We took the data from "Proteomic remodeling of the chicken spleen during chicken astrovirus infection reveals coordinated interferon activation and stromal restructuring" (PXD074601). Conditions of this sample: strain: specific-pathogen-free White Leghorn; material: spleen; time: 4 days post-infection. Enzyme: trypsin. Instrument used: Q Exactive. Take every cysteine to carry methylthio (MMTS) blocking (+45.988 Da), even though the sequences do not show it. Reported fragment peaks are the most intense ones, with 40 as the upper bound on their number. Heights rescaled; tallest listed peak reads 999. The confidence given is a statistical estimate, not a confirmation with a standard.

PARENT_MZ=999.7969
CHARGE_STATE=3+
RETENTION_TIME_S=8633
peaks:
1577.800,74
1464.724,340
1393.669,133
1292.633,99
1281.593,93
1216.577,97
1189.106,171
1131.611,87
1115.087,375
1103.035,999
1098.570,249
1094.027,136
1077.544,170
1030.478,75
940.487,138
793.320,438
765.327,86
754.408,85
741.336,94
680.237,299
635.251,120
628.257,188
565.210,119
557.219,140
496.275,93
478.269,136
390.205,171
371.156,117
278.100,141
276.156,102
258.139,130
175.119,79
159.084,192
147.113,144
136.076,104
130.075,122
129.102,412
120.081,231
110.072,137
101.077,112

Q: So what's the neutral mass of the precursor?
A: With 1.00728 as the proton mass, (m/z − 1.00728) × 3 = 2996.369 Da.

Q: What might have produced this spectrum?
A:
1. SACKEDIPSGEGEAIATSQHWFAFLEK | 99%

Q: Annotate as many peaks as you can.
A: 110.072 -> imm. H | 120.081 -> imm. F | 129.102 -> y1-H2O | 147.113 -> y1 | 276.156 -> y2 | 278.100 -> int(CK) | 371.156 -> int(PSGE) | 557.219 -> int(PSGEGE) | 565.210 -> b5 | 680.237 -> b6 | 754.408 -> y6 | 765.327 -> a7 | 793.320 -> b7 | 940.487 -> y7 | 1077.544 -> y8 | 1094.027 -> y20-H2O^2 | 1103.035 -> y20^2 | 1281.593 -> y23^2 | 1292.633 -> y10 | 1393.669 -> y11 | 1464.724 -> y12 | 1577.800 -> y13

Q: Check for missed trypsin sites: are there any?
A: Missed sites: 1, after K4.

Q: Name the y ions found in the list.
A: y1, y2, y6, y7, y8, y10, y11, y12, y13, y20 and y23.